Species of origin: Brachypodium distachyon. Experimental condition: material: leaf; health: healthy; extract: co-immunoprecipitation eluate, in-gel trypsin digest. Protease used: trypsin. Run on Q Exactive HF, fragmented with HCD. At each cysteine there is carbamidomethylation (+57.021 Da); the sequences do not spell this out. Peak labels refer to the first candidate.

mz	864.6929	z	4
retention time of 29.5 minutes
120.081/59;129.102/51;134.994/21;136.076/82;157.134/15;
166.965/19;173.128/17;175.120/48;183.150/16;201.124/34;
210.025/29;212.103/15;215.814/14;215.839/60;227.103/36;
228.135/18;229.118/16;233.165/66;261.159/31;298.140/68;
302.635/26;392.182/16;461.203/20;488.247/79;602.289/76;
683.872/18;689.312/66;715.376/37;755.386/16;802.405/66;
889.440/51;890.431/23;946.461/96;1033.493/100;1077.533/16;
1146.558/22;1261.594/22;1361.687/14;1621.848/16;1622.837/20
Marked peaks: y(1) (175.120), y(4) (488.247), y(5) (602.289), y(6) (715.376), y(7) (802.405), y(8) (889.440), y(9) (946.461), y(10) (1033.493), y(12) (1261.594), b(2) (261.159), b(16) (1621.848), a(2) (233.165), IS-CO internal (173.128), IS internal (201.124), NP internal (212.103), PE internal (227.103), IN internal (228.135), ID internal (229.118), PEA internal (298.140), YLD internal (392.182), PEAY internal (461.203), PEAYLD internal (689.312), imm. F (120.081), imm. Y (136.076)
Proposed peptides:
1. IFNGSGKPIDN(+0.98)GPPILPEAYLDISGSSINPSER, 40%
2. IFN(+0.98)GSGKPIDNGPPILPEAYLDISGSSINPSER, 35%
The peaks do not settle the modification site.